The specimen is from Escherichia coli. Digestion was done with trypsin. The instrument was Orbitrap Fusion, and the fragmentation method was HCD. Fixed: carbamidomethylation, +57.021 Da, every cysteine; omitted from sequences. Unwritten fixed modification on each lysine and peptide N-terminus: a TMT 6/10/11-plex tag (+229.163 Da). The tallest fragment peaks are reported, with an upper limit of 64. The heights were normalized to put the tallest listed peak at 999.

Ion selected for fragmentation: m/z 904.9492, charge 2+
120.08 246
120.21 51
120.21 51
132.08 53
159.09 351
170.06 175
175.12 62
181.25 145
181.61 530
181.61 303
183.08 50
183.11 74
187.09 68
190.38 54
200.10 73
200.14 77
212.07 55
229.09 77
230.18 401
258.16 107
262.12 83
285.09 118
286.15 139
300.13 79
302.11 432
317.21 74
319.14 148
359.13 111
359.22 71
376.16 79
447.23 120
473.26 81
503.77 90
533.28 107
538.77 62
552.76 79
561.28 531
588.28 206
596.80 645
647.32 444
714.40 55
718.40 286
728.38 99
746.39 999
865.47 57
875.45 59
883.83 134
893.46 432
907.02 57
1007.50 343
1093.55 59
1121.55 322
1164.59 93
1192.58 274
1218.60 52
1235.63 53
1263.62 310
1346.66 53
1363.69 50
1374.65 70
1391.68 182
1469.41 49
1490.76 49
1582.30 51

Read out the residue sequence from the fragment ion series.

Taking the precursor at m/z 904.9492 with its charge of 2+, we get a neutral mass of 1807.884 Da.

b series, reading in from the N-terminus, initial value a proton (1.007):
b1 317.21: +316.20 = S with the terminal +229.16
b3 533.28: +216.07 = a gap (could be D + T, or E + S, in either order)
b? 647.32: +114.04 = perhaps N, or G + G
b? 746.39: +99.07 = V
b? 893.46: +147.07 = F
b? 1007.50: +114.04 = N
b? 1121.55: +114.05 = N
b? 1192.58: +71.03 = A
b? 1263.62: +71.04 = A
b? 1391.68: +128.06 = Q
b? 1490.76: +99.08 = V
From: last b ion; to: whole peptide (MH+ - H2O); difference: 300.12 = a gap (could be H + Y, or N + W, in either order)

That gives S[gap 216.07][gap 114.04]VFNNAAQV[gap 300.12]; these steps do not settle the rest.

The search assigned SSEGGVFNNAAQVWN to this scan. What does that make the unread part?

The gap of 216.07 is SE, calculated 216.075.
The gap of 114.04 is GG, calculated 114.043.
The gap of 300.12 is WN, calculated 300.122.
The peptide's calculated mass is 1807.869 Da.

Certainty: 99%
Fragment annotation: imm F at 120.08 | imm W at 159.09 | internal AQ at 200.10 | internal NN at 229.09 | internal VW-CO at 258.16 | internal FN at 262.12 | internal VW at 286.15 | internal NNA at 300.13 | y2-NH3 at 302.11 | b1 at 317.21 | y2 at 319.14 | internal FNN at 376.16 | b3 at 533.28 | b5 at 647.32 | a6 at 718.40 | b6-H2O at 728.38 | b6 at 746.39 | a7 at 865.47 | b7-H2O at 875.45 | b7 at 893.46 | b8 at 1007.50 | a9 at 1093.55 | b9 at 1121.55 | a10 at 1164.59 | b10 at 1192.58 | a11 at 1235.63 | b11 at 1263.62 | a12 at 1363.69 | b12-NH3 at 1374.65 | b12 at 1391.68 | b13 at 1490.76